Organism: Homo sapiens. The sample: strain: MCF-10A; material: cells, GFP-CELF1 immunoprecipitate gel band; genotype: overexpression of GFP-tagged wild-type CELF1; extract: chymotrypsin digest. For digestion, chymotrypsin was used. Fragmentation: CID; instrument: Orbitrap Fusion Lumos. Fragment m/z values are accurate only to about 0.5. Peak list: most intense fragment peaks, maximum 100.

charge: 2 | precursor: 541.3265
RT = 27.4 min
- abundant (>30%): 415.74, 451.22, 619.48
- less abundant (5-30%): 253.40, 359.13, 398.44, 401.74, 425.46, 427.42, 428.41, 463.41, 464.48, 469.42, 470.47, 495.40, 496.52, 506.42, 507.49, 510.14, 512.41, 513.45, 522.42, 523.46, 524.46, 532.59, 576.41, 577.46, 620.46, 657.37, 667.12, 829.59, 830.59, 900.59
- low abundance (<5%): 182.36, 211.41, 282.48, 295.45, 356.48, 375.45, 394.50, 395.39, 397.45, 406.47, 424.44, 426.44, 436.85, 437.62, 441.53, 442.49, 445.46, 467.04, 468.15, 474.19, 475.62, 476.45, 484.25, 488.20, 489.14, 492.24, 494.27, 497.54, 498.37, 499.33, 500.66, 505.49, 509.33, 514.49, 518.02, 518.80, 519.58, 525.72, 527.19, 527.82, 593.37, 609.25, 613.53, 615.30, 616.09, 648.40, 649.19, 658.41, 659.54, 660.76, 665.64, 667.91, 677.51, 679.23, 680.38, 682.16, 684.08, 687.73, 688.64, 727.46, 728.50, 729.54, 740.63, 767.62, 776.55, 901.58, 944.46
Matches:
* HRLVLPIAY (very strong, 99%)
Mods: none
Calculated mass: 1080.6444 Da
Share of listed intensity explained: 44%
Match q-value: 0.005
From protein: Protein deacetylase HDAC6 (HDAC6, Q9UBN7)
Location: 720-728
Protein's organism: Homo sapiens
Precursor neutral mass: 1080.638 Da
Order not shown by the fragments: H1-V4, P6-I7
Assigned peaks: 415.74 [b(7)++] | 451.22 [b(8)++] | 463.41 [y(4)+] | 464.48 [y(4)+ 13C] | 506.42 [b(4)+] | 507.49 [b(4)+ 13C] | 532.59 [precursor-H2O++] | 576.41 [y(5)+] | 619.48 [b(5)+] | 620.46 [b(5)+ 13C] | 829.59 [b(7)+] | 830.59 [b(7)+ 13C] | 900.59 [b(8)+] | 901.58 [b(8)+ 13C]